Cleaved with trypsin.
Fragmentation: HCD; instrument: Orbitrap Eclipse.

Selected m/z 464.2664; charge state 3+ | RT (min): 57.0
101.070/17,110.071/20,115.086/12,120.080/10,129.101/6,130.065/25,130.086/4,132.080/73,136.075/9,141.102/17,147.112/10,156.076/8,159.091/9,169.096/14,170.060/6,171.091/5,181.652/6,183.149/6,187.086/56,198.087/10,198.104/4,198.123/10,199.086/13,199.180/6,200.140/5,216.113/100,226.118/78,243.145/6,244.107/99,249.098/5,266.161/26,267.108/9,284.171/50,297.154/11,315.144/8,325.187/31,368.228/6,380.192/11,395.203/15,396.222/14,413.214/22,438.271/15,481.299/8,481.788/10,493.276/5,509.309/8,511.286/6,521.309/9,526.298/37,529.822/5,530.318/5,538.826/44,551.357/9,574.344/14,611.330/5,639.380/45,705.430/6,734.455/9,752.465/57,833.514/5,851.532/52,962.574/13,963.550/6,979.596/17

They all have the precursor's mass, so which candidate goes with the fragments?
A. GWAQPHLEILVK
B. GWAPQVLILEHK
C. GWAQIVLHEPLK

Option B: GWAPQVLILEHK.

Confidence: near certain, 99%
Peak labels: [(147.112, "y1"), (284.171, "y2"), (413.214, "y3"), (526.298, "y4"), (639.380, "y5"), (752.465, "y6"), (851.532, "y7"), (979.596, "y8"), (538.826, "y9++"), (574.344, "y10++"), (244.107, "b2"), (315.144, "b3"), (129.101, "y1-H2O"), (130.086, "y1-NH3"), (266.161, "y2-H2O"), (395.203, "y3-H2O"), (198.104, "y3-H2O++"), (734.455, "y6-H2O"), (962.574, "y8-NH3"), (481.299, "y8-H2O++"), (481.788, "y8-NH3++"), (529.822, "y9-H2O++"), (216.113, "a2"), (141.102, "internal AP-CO"), (169.096, "internal AP"), (198.123, "internal PQ-CO"), (226.118, "internal PQ"), (249.098, "internal EH-H2O"), (267.108, "internal EH"), (297.154, "internal APQ"), (325.187, "internal PQV"), (380.192, "internal LEH"), (396.222, "internal APQV"), (438.271, "internal PQVL"), (493.276, "internal ILEH"), (551.357, "internal PQVLI"), (101.070, "Q immonium"), (110.071, "H immonium"), (159.091, "W immonium")]